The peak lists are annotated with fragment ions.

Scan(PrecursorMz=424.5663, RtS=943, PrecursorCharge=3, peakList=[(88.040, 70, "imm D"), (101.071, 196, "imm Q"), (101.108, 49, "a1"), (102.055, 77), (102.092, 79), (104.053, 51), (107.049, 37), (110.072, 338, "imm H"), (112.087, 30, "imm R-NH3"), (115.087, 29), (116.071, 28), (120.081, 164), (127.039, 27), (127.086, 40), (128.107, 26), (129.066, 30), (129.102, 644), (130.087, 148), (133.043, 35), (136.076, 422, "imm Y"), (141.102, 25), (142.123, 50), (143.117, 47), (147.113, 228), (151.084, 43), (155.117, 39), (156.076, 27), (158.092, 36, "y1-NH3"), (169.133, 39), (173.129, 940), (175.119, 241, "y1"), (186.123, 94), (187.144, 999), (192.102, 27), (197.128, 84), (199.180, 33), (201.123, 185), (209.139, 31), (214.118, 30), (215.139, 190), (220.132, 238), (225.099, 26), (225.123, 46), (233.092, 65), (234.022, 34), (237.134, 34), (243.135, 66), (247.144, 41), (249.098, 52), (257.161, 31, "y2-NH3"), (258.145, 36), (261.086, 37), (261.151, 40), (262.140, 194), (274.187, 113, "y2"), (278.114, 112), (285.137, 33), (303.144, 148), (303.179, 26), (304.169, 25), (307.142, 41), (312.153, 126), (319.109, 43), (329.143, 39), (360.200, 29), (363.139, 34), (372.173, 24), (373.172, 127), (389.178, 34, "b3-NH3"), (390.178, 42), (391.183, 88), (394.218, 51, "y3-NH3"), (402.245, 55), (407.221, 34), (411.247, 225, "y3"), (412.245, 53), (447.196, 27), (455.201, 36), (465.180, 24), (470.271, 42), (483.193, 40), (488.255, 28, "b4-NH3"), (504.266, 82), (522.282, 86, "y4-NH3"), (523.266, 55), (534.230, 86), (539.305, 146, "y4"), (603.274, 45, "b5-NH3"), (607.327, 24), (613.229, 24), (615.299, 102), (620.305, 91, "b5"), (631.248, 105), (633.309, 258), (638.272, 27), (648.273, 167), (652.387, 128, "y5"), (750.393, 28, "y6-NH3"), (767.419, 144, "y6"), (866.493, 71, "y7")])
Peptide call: KYNVDIQHVR
Certainty: 0.99
Lower-ranked matches: none in contention
Molecular formula: C56H90N18O16
Monoisotopic mass: 1270.6782 Da
Cleavages seen: 7 of 9
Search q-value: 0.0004
Protein match: Rhoptry neck protein 3 (PF3D7_1252100, Q8I4R5)
Neutral mass: 1270.677 Da

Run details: Derived from Plasmodium falciparum 3D7. The digest was prepared with trypsin. Instrument = Q Exactive HF; fragmentation = HCD.